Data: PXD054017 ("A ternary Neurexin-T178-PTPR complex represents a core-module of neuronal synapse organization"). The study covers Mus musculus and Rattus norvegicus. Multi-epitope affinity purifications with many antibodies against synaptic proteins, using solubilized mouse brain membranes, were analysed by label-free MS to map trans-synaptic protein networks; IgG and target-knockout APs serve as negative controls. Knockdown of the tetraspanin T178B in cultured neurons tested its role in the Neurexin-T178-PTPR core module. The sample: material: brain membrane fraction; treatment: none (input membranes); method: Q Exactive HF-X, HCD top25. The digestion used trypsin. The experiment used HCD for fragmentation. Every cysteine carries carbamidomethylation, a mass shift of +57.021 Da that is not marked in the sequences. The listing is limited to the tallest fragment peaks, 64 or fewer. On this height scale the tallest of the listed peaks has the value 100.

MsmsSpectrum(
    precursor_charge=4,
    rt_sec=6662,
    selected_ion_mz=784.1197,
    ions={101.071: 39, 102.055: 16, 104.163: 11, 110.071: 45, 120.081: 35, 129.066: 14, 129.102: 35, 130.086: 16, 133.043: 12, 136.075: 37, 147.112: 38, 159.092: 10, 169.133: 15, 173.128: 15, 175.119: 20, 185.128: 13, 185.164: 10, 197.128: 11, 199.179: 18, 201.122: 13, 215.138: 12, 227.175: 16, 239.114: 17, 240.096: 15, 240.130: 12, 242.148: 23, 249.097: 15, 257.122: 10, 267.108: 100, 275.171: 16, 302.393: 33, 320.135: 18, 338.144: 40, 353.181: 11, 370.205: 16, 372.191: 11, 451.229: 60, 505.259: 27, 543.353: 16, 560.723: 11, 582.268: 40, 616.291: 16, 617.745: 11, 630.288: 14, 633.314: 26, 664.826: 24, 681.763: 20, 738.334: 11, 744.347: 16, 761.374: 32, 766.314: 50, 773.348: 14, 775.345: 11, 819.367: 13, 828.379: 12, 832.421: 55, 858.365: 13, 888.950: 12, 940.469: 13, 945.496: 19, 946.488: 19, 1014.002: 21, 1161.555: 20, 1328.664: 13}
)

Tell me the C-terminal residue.
It is lysine (K).

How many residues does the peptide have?
It has 27 residues.

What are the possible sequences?
TYHDLCDGSANQLQQLQSELAQQTEQK [confident, 99%]

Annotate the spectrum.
[(101.07, "immonium Q"), (102.06, "immonium E"), (110.07, "immonium H"), (129.10, "y1-H2O"), (130.09, "y1-NH3"), (133.04, "immonium C(cam)"), (136.08, "immonium Y"), (147.11, "y1"), (275.17, "y2"), (370.21, "internal QLQ"), (372.19, "y6-H2O^2"), (505.26, "y4"), (560.72, "b10^2"), (616.29, "y5-NH3"), (617.75, "b11^2"), (630.29, "b5"), (633.31, "y5"), (681.76, "b12^2"), (738.33, "b13^2"), (744.35, "y6-NH3"), (761.37, "y6"), (832.42, "y7"), (945.50, "y8"), (946.49, "y8 M+1"), (1161.56, "y10")]